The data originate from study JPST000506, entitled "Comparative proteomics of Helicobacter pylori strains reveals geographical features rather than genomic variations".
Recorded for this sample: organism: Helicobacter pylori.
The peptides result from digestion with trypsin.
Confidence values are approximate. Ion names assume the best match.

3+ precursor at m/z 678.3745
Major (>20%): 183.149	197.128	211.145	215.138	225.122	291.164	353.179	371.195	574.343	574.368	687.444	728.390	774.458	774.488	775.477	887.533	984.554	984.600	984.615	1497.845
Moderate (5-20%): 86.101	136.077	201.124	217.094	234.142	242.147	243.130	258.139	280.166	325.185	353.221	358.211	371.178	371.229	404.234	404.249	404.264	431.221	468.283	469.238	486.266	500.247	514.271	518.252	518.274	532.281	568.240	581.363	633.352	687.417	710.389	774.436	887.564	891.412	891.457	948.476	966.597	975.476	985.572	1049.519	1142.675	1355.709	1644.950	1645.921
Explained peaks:
774.458 → y8
353.179 → b3-H2O
984.615 → y10
183.149 → int. PL-CO
574.343 → y6
215.138 → a2
211.145 → int. PL
291.164 → y3
371.195 → b3
225.122 → b2-H2O
687.444 → y7
728.390 → b6
1497.845 → y15-H2O
404.249 → y4
136.077 → immonium Y
1049.519 → b9
500.247 → b4-H2O
1142.675 → y12
948.476 → b8
518.252 → b4
887.564 → y9
234.142 → y2
710.389 → b6-H2O
581.363 → int. PLSLGL
242.147 → int. LQ
358.211 → int. FPL
201.124 → int. LS
243.130 → b2
371.229 → int. LSLG
486.266 → int. LQFP
966.597 → y10-H2O
1644.950 → y16-H2O
1645.921 → y16-NH3
891.457 → b7
Likeliest peptide: ELQFPLYGTPLSLGLIGSK
How sure: 0.99
PTMs: none
Molecular formula: C96H153N21O27
Precursor mass error: -11.2 ppm
Intensity explained: 60%
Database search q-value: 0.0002
Protein: Ribonuclease J (rnj, P56185)
Order not fixed by the main ion series: E1-L2, P5-L6, G14-L15, S18-K19